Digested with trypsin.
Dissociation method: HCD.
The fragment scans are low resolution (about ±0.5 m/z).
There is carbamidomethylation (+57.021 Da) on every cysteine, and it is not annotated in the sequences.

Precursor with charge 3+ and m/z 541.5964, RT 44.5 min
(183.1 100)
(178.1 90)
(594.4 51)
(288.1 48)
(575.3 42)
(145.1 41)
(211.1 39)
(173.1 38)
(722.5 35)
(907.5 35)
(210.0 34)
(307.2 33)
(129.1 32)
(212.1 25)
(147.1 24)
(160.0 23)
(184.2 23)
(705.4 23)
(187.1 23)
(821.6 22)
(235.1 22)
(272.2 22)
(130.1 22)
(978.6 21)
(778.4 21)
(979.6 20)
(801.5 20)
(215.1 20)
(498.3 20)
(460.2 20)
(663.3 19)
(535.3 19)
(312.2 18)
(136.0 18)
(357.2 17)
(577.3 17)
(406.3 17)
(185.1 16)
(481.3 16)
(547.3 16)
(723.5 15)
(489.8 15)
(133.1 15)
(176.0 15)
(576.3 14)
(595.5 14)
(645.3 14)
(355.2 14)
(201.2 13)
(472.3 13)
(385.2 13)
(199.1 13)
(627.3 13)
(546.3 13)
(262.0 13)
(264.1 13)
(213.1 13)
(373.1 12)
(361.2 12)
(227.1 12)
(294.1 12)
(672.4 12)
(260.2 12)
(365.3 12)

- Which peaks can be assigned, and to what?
  129.1 [y1-H2O], 147.1 [y1], 183.1 [a2], 211.1 [b2], 307.2 [y2], 312.2 [b3], 365.3 [b4-H2O], 406.3 [y3], 489.8 [y8(2+)], 498.3 [b5], 535.3 [y4], 645.3 [b6], 663.3 [y5], 778.4 [y6], 907.5 [y7], 978.6 [y8]

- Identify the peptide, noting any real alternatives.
  PLTADFAEDKEVCK 0.99

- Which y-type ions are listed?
  y1, y2, y3, y4, y5, y6, y7 and y8.

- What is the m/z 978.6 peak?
  Peak at m/z 978.6, assigned y8: the last 8 residues (AEDKEVCK), charge 1+.

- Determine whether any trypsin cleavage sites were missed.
  n = 1; after K10.

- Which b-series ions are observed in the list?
  b2, b3, b5 and b6.